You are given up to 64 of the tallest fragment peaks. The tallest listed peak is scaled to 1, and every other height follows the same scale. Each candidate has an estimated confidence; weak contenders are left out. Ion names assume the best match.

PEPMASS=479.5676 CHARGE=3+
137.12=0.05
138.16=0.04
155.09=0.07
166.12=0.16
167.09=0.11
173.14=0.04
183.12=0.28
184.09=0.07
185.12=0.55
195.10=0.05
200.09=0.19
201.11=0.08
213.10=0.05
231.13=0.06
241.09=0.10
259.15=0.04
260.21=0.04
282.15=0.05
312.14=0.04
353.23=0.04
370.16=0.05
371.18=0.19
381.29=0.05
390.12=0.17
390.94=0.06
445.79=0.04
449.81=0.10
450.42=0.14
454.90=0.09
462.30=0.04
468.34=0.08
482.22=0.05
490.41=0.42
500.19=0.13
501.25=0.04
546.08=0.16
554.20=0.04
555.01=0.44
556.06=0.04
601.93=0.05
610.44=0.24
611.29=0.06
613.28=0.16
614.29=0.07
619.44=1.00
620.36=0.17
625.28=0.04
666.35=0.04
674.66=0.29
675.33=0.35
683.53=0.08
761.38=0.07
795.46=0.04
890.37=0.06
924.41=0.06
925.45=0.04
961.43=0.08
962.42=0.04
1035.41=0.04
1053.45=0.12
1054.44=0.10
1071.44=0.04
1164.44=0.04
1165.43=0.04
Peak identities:
- y1, 185.12
- y3, 371.18
- y4, 500.19
- y5, 613.28
- y6++, 390.12
- y7++, 454.90
- y8++, 490.41
- y9++, 555.01
- y10++, 619.44
- y11++, 683.53
- b2, 200.09
- y2-H2O, 282.15
- y3-H2O, 353.23
- y4-H2O, 482.22
- y6-H2O, 761.38
- y10-H2O++, 610.44
- b2-NH3, 183.12
- b3-NH3, 312.14
- y5 isotope, 614.29
Proposed peptide: AQEEAER[Label:13C(6)15N(4)]LEADR[Label:13C(6)15N(4)]
How sure: 99%
Modifications: a heavy SILAC label on R7 and a heavy SILAC label on R12
Monoisotopic mass: 1435.6806 Da
Mass error: +0.2 ppm
Explained intensity: 55%
Backbone bonds with an ion: 10 of 11
From protein: Ezrin (EZR, P15311)
Protein's organism: Homo sapiens
Stretches of unproven order: A10-D11

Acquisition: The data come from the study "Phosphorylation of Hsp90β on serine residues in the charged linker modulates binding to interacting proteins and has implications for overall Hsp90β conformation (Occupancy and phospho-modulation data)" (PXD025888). The sample was sourced from Homo sapiens. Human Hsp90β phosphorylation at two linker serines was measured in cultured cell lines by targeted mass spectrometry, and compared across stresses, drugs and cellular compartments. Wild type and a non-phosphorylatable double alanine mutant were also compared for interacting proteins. The mass spectrometer used for acquisition was Orbitrap Fusion. Fragment m/z values are accurate only to about 0.5.